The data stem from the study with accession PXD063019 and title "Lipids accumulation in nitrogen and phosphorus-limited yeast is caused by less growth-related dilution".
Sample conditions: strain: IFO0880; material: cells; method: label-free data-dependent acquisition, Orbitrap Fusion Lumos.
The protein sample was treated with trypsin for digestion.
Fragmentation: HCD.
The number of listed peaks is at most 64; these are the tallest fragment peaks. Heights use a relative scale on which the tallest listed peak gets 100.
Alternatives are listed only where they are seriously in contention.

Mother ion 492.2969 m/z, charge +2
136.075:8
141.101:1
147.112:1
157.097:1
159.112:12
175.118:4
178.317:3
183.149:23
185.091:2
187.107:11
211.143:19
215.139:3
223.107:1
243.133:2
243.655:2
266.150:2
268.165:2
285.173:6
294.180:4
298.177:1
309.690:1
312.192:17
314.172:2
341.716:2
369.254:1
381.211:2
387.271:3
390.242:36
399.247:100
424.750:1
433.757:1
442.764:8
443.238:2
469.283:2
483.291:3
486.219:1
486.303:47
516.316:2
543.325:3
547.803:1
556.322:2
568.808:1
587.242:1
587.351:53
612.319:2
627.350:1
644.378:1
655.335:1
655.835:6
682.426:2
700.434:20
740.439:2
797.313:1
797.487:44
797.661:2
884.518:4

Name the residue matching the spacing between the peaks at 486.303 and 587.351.
The spacing of 101.048 matches threonine (T), whose residue mass is 101.048.

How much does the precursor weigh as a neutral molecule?
982.579 Da, the result of (m/z minus 1.00728) times 2.

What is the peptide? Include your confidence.
* VSPLTPITR [high]

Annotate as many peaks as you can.
y1 at 175.118, y4 at 486.303, y4++ at 243.655, y5 at 587.351, y5++ at 294.180, y6 at 700.434, y7 at 797.487, y7++ at 399.247, y8 at 884.518, y8++ at 442.764, b2 at 187.107, y5-H2O++ at 285.173, y6-H2O at 682.426, y6-H2O++ at 341.716, y7-H2O++ at 390.242, y8-H2O++ at 433.757, b3-H2O at 266.150, a2 at 159.112, prec-H2O++ at 483.291, int SP-CO at 157.097, int PL-CO at 183.149, int SP at 185.091, int PL at 211.143, int LT at 215.139, int SPL at 298.177, int PLT at 312.192
Looks chimeric with: LEAILGPGGR, charge 2, m/z 491.79; its peaks: b2 at 243.133, b3 at 314.172, y5 at 443.238, y6 at 556.322, y8 at 740.439